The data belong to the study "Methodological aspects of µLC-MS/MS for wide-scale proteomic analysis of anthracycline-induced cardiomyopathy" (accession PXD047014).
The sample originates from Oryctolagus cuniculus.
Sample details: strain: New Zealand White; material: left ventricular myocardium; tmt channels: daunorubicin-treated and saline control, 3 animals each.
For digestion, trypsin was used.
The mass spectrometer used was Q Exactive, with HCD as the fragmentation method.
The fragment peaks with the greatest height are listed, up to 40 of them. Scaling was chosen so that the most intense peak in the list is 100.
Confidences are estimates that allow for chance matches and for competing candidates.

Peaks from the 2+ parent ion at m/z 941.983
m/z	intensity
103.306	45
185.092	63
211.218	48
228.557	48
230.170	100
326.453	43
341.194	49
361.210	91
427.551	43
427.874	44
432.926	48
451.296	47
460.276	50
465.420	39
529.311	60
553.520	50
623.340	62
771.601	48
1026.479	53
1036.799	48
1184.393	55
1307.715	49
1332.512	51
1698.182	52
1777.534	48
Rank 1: (+229.16)-MVYWTDISEPSIGR
Probability correct: 90%
Explained intensity: 27%
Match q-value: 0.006
Precursor neutral mass: 1881.951 Da
Order taken from the database: W4-E9, P10-R14
Peaks accounted for:
y5	529.311
b1	361.210
b2	460.276
b3	623.340
whole tag	230.170